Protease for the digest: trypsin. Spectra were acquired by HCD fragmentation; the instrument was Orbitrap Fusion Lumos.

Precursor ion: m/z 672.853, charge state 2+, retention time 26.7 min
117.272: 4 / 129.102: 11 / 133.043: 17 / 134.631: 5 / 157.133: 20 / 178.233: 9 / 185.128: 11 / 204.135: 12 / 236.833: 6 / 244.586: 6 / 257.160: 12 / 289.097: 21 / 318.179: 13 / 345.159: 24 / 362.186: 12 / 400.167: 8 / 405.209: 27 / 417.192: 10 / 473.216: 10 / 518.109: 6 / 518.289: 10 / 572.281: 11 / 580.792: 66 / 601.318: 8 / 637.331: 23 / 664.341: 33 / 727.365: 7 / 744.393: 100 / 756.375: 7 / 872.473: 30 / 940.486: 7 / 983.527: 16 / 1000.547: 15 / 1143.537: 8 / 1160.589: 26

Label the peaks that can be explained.
129.102 y1-H2O, 133.043 Imm-C(cam), 157.133 a2, 185.128 b2, 204.135 y2, 257.160 internal-QK, 289.097 internal-C(+57.02)Q, 318.179 y3, 345.159 b3, 405.209 y4, 417.192 internal-C(+57.02)QK, 473.216 b4, 518.289 y5, 572.281 y10-NH3 2+, 580.792 y10 2+, 601.318 b5, 637.331 y11 2+, 664.341 parent-NH3 2+, 727.365 y7-NH3, 744.393 y7, 872.473 y8, 940.486 b8, 983.527 y9-NH3, 1000.547 y9, 1143.537 y10-NH3, 1160.589 y10

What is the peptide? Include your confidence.
ALC(+57.02)QKPEISNGK - 99%

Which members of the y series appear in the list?
y2, y3, y4, y5, y7, y8, y9, y10 and y11.

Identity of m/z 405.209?
What appears at m/z 405.209 is y4, namely the last 4 residues (SNGK), charge 1+.

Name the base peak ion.
The peak at m/z 744.393 belongs to y7, i.e. the last 7 residues (PEISNGK), charge 1+.